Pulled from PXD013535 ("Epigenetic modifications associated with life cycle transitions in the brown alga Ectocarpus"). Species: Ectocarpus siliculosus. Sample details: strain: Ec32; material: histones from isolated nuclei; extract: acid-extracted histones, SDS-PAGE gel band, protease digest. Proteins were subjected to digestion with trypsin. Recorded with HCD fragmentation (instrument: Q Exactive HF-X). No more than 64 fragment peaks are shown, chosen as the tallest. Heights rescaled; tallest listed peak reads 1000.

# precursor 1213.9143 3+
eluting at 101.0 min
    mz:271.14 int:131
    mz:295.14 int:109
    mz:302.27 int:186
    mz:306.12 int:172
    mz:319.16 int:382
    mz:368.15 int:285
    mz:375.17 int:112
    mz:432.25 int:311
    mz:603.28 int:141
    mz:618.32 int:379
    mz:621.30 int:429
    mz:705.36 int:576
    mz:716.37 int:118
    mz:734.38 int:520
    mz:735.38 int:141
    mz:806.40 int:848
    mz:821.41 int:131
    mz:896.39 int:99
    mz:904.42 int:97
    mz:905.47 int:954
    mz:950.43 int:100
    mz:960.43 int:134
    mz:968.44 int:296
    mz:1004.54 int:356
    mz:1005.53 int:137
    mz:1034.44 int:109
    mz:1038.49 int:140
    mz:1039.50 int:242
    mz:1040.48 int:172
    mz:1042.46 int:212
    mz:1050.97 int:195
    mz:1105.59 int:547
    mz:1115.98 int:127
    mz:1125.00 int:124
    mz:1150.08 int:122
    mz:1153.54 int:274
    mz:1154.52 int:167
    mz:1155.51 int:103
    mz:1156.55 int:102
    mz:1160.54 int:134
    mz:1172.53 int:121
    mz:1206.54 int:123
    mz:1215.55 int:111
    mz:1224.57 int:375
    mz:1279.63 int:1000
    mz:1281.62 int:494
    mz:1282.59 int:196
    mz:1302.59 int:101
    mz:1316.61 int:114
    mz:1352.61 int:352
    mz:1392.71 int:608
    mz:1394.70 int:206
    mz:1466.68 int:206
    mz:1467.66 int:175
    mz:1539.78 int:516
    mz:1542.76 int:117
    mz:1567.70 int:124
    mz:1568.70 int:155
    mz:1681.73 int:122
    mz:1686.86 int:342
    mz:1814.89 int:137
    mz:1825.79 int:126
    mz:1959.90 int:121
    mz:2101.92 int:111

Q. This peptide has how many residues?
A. 34 residues in total.

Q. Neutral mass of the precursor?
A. 3638.721 Da, obtained as 3 × (m/z − 1.00728).

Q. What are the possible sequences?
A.
* HTEPGVLSM[Oxidation]ANAGANTNGSQFFLC[Propionamide]TVVTSWLDGK (90%)

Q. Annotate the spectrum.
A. 295.14 int(FF), 319.16 y3, 368.15 b3, 375.17 int(C[Propionamide]TV), 432.25 y4, 603.28 b6-H2O, 618.32 y5, 621.30 b6, 705.36 y6, 716.37 b7-H2O, 734.38 b7, 806.40 y7, 821.41 b8, 905.47 y8, 950.43 b9-H2O, 968.44 b9, 1004.54 y9, 1039.50 b10, 1042.46 b21-NH3++, 1050.97 b21++, 1105.59 y10, 1153.54 b11, 1172.53 b23-NH3++, 1224.57 b12, 1279.63 y11, 1352.61 b14, 1392.71 y12, 1466.68 b15, 1539.78 y13, 1686.86 y14

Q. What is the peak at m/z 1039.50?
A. The peak at m/z 1039.50 is assigned to b10, which represents the first 10 residues (HTEPGVLSMA), charge 1+.